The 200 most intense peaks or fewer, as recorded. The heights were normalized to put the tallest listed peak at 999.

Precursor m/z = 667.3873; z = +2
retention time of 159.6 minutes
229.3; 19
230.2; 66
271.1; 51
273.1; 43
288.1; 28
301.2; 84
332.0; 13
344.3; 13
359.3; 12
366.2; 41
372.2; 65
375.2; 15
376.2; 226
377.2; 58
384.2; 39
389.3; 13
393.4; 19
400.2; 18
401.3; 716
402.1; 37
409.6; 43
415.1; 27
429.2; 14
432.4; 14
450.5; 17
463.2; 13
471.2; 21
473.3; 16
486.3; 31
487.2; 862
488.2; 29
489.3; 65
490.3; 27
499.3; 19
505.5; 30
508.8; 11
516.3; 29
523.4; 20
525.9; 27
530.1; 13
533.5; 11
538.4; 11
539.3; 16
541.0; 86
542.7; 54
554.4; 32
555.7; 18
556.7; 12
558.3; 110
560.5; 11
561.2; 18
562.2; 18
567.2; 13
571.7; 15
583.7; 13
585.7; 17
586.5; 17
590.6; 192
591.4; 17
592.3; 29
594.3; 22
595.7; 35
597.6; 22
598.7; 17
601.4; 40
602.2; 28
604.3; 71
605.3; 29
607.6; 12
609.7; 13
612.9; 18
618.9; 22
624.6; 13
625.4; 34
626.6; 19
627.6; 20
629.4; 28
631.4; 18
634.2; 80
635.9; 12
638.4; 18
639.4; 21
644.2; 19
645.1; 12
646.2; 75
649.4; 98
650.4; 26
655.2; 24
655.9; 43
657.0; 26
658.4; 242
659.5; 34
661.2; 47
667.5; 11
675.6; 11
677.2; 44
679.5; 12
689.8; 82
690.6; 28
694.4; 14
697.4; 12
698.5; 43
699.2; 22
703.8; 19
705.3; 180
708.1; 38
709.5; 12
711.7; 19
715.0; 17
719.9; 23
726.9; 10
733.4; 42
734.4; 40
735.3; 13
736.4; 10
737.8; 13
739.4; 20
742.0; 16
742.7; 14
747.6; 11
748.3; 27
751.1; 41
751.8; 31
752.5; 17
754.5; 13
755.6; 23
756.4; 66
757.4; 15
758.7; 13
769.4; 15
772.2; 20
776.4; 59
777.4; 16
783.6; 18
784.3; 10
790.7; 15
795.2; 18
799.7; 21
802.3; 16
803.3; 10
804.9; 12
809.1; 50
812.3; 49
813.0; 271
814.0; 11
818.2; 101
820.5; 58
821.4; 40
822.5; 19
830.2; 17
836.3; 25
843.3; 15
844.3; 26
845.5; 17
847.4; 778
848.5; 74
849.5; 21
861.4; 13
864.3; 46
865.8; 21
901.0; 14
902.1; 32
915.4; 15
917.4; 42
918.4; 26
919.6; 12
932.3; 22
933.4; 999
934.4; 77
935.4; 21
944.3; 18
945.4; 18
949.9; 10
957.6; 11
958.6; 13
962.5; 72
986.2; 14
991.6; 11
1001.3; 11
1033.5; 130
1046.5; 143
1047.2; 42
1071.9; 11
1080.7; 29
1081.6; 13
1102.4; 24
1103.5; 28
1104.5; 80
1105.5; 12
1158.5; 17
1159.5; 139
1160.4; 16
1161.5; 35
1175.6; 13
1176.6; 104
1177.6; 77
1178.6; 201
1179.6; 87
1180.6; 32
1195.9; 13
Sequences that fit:
- [TMT6plex]-AADAFLDLIR (near certain)
Calculated monoisotopic mass: 1332.7604 Da; Matched intensity: 48%; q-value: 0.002; From protein: Excitatory amino acid transporter 1 (SLC1A3, P43003); Protein positions: 166-175; Organism: Homo sapiens; Residues the ladder does not order: none
Assignments:
mz,ion
271.1,y2-NH3
273.1,a1
288.1,y2
301.2,b1
372.2,b2
384.2,y3-NH3
401.3,y3
402.1,y3 13C
487.2,b3
488.2,b3 13C
516.3,y4
558.3,b4
629.4,y5
658.4,prec-H2O²⁺
705.3,b5
776.4,y6
777.4,y6 13C
847.4,y7
848.5,y7 13C
933.4,b7
934.4,b7 13C
962.5,y8
1033.5,y9
1046.5,b8
1159.5,b9
1160.4,b9 13C

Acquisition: Sample origin: Homo sapiens. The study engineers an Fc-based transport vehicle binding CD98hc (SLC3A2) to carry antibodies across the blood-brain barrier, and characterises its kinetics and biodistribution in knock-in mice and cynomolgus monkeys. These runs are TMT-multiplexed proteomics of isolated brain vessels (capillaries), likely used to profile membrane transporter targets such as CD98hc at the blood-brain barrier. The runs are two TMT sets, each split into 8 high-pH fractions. Enzyme: trypsin. The measurements used Orbitrap Fusion as the mass spectrometer and CID for fragmentation. Low-resolution MS/MS; allow 0.5 m/z on fragment masses.